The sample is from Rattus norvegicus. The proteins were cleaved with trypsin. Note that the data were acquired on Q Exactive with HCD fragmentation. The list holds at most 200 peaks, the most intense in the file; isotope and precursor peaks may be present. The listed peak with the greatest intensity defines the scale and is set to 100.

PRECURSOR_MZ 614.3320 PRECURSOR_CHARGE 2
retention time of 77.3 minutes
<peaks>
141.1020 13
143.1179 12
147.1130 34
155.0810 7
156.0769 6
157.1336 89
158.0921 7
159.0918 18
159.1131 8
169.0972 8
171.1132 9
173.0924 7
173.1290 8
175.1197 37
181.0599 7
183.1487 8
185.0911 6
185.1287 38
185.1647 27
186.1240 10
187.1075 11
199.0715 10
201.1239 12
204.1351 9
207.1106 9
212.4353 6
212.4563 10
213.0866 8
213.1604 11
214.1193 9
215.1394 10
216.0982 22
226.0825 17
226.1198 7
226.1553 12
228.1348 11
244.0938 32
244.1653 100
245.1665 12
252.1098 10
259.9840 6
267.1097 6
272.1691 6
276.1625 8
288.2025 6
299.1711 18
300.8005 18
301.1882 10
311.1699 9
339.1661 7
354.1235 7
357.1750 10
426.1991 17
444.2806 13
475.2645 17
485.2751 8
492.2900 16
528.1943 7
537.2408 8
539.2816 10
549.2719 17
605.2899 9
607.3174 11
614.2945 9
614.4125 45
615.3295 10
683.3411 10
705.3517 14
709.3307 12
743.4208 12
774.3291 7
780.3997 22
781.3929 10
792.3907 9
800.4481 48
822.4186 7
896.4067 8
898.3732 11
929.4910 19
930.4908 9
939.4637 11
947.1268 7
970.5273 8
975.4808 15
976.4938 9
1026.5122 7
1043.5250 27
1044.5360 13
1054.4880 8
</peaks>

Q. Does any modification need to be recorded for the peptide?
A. Yes, the peptide is modified: deamidation on Q8.

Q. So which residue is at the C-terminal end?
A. It is lysine (K).

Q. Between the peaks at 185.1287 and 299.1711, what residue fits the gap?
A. They sit 114.0424 apart, and that matches asparagine (N) (residue mass 114.0429).

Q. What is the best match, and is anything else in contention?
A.
1. ALNEGGLQ[Deamidated]SIPK [good]

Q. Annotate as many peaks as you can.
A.
147.1130	y1
244.1653	y2
444.2806	y4
743.4208	y7
800.4481	y8
929.4910	y9
1043.5250	y10
185.1287	b2
299.1711	b3
226.1553	y2-H2O
1026.5122	y10-NH3
157.1336	a2
226.0825	internal-EGG-H2O
228.1348	internal-GGL
244.0938	internal-EGG
339.1661	internal-LNE-H2O
357.1750	internal-LNE
245.1665	y2 isotope
930.4908	y9 isotope
1044.5360	y10 isotope

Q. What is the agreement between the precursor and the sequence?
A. That is an error of -1.0 ppm, since the calculated m/z is 614.3326.

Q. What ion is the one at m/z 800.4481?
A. That's y8 at m/z 800.4481, in other words the last 8 residues (GGLQSIPK), charge 1+.

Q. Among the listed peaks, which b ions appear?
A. b2 and b3.